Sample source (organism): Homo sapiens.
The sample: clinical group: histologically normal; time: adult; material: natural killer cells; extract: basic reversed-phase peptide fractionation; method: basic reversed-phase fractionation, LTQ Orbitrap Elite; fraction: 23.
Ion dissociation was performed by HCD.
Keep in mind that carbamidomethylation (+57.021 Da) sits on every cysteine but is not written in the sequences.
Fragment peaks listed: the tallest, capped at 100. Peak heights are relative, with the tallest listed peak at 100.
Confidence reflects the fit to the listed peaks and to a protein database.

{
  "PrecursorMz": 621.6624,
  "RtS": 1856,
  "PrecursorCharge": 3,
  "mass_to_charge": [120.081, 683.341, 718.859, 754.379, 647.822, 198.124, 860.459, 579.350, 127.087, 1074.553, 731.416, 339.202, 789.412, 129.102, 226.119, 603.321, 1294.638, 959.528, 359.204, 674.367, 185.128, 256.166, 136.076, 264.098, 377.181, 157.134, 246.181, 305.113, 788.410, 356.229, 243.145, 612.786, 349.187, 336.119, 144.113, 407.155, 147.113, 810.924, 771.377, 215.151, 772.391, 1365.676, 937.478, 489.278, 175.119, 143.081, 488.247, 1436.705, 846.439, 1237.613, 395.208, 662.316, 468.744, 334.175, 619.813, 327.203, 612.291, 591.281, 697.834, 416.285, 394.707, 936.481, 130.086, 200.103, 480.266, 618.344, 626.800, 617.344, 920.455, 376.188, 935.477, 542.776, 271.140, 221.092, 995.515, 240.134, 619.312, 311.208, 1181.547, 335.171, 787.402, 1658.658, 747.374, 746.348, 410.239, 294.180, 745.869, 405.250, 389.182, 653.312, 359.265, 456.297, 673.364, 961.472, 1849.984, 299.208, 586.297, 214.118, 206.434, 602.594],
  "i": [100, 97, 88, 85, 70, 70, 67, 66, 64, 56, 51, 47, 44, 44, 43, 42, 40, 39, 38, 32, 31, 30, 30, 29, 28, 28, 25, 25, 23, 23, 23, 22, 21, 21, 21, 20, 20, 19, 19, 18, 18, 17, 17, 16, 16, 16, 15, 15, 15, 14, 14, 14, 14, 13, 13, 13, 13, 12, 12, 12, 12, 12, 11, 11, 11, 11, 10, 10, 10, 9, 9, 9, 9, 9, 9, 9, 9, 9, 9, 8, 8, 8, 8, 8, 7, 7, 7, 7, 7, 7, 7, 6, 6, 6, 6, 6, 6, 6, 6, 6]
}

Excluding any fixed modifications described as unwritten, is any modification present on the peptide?
Yes, the peptide carries carbamylation on the N-terminus.

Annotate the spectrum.
683.341 y12^2
718.859 y13^2
754.379 y14^2
647.822 y11^2
860.459 y7
1074.553 y9
731.416 y6
339.202 b3-NH3
226.119 b2-NH3
603.321 y5
1294.638 y11
959.528 y8
185.128 AL internal
256.166 ALA internal
136.076 Imm-Y
157.134 AL-CO internal
356.229 b3
243.145 b2
336.119 GYD internal
144.113 a1
407.155 AGYD internal
810.924 y15^2
215.151 a2
1365.676 y12
489.278 y4
143.081 AA internal
1436.705 y13
846.439 y16^2
1237.613 y10
327.203 ALAA internal
200.103 AAG internal
480.266 y8^2
271.140 AAAG internal
221.092 GY internal
619.312 y10^2
410.239 b4-NH3
745.869 y14-NH3^2
586.297 y5-NH3
214.118 AAA internal

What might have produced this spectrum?
[Carbamyl]-KALAAAGYDVEKNNSRI
ID confidence: 0.99

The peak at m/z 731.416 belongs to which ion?
The ion y6 gives the peak at m/z 731.416; it corresponds to the last 6 residues (KNNSRI), charge 1+.

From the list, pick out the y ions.
y4, y5, y6, y7, y8, y9, y10, y11, y12, y13, y14, y15 and y16.

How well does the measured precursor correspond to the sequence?
Calculation gives m/z 621.6622, hence an error of +0.4 ppm.

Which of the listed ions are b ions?
b2 and b3.